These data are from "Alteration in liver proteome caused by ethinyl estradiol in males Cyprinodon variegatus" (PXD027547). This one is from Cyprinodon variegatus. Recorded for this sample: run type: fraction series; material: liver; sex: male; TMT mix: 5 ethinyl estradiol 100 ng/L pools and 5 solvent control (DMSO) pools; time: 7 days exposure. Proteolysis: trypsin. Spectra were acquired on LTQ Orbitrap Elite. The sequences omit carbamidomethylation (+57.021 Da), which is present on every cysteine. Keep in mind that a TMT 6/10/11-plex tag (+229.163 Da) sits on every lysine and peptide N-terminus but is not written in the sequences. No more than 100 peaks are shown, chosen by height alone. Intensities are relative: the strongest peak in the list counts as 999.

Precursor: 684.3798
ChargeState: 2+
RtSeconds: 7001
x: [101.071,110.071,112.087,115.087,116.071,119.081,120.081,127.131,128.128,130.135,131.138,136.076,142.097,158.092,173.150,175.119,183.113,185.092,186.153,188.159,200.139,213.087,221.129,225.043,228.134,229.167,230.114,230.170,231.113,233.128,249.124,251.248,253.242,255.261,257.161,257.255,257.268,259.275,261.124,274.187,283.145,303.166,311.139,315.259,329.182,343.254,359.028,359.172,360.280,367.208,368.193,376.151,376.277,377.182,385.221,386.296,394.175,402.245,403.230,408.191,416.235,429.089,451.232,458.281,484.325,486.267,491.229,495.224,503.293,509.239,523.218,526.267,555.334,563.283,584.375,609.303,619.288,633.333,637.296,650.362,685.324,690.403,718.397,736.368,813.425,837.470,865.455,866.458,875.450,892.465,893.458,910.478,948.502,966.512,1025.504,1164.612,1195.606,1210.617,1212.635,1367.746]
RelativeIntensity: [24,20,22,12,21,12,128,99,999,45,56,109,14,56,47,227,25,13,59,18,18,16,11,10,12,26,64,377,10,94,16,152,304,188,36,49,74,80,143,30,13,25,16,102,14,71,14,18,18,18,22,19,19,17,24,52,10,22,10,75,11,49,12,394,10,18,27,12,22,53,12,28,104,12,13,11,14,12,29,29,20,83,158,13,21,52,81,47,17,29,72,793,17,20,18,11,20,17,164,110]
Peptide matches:
- LDPYFTQVR [0.99]
PTMs: only the fixed ones; Theoretical neutral mass: 1366.7448 Da; Error: +0.2 ppm; Cleavages seen: 8 of 8; Neutral mass: 1366.745 Da
Peak identities:
ion	m/z
reporter	128.128
y7+	910.478
b2+	458.281
cleaved tag	230.170
y1+	175.119
b4+	718.397
int(PY)	261.124
F immonium	120.081
precursor+	1367.746
Y immonium	136.076
b3+	555.334
a1+	315.259
reporter	127.131
int(PY-CO)	233.128
a4+	690.403
int(PYF)	408.191
y7-NH3+	893.458
b1+	343.254
int(TQ)	230.114
y1-NH3+	158.092
reporter	131.138
int(PYFT)	509.239
reporter	130.135
y2-NH3+	257.161
y2+	274.187
int(PYFTQ)	637.296
y7-H2O+	892.465
y5+	650.362
Q immonium	101.071
y3-NH3+	385.221
y4+	503.293
y3+	402.245
R-NH3 immonium	112.087
y6+	813.425
b6+	966.512
int(DPY)	376.151
y4-NH3+	486.267
int(FTQ-H2O)	359.172
y8+	1025.504
int(QV-CO)	200.139
int(FTQ)	377.182
b6-H2O+	948.502
int(YF)	311.139
int(DP)	213.087
int(FT)	249.124
int(TQV)	329.182
int(PYFTQV)	736.368
int(DP-CO)	185.092
int(YF-CO)	283.145
int(DPYF)	523.218
y5-NH3+	633.333
int(QV)	228.134
int(FT-CO)	221.129
int(FT-H2O)	231.113